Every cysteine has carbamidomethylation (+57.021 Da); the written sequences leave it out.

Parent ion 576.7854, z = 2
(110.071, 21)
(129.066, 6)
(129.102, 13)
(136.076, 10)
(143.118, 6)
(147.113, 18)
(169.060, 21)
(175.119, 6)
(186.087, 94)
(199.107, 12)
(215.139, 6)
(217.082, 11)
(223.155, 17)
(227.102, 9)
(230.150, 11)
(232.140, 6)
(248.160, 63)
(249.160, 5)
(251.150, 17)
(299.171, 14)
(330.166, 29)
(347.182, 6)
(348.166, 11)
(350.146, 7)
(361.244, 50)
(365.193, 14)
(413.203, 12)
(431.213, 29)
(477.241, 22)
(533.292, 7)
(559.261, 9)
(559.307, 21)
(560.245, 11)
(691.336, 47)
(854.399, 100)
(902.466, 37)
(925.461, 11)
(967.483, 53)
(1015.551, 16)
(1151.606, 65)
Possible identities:
* GQIYDVSQSR (95%)
* GQLYDVSQSR (5%)
These differ only by I and L, which have the same mass.
Mods: none
Precursor mass error: -0.7 ppm
Share of listed intensity explained: 40%
Bonds covered: 5 of 9
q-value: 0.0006
Residues whose order the peaks leave open: G1-Q2, D5-V6, S7-S9
Fragment assignments (first sequence): 136.076 [imm(Y)], 169.060 [b(2)-NH3], 175.119 [y(1)], 186.087 [b(2)], 299.171 [b(3)], 477.241 [y(4)], 691.336 [y(6)], 854.399 [y(7)], 967.483 [y(8)]

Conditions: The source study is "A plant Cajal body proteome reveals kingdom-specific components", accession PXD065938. The sample was obtained from Nicotiana benthamiana. Conditions of this sample: material: leaf nuclear fractions and isolated Cajal bodies; extract: fluorescence-activated sorted nuclei and particles, crosslink reversed; method: label-free, Orbitrap Exploris 480, top20 HCD; pooled peak list. Digestion of the proteins employed trypsin. Where isotope peaks gave a fragment's charge, it was converted to its singly charged m/z.